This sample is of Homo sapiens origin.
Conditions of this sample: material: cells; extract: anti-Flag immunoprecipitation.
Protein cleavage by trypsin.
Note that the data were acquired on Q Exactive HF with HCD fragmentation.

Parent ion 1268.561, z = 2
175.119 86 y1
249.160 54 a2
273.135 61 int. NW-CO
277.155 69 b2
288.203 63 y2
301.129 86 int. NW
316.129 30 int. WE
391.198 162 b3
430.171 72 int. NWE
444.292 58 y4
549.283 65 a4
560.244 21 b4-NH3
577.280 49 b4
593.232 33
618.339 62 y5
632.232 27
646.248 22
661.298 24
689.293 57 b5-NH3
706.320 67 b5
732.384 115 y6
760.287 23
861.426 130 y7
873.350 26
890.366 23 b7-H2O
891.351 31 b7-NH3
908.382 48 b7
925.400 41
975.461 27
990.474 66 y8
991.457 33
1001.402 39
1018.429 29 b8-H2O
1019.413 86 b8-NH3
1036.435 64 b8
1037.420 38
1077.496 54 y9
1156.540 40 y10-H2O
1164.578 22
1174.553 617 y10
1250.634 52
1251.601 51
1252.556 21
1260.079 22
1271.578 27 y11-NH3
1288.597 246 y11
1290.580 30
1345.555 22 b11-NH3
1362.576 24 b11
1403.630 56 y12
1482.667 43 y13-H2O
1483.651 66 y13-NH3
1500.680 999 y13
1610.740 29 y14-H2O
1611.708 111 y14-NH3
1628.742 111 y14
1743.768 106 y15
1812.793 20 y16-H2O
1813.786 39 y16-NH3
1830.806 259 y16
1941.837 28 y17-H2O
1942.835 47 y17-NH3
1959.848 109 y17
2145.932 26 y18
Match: YLNWESDQPDNPSEENC[+71.0371]GVIR (90%)
Calculated mass: 2535.0972 Da
Share of listed intensity explained: 90%
Bonds covered: 18 of 20
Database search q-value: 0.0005
Protein match: C-type mannose receptor 2 (MRC2, Q9UBG0)
Protein positions: 319-339
Measured neutral mass: 2535.107 Da
Order taken from the database: Y1-L2, G18-V19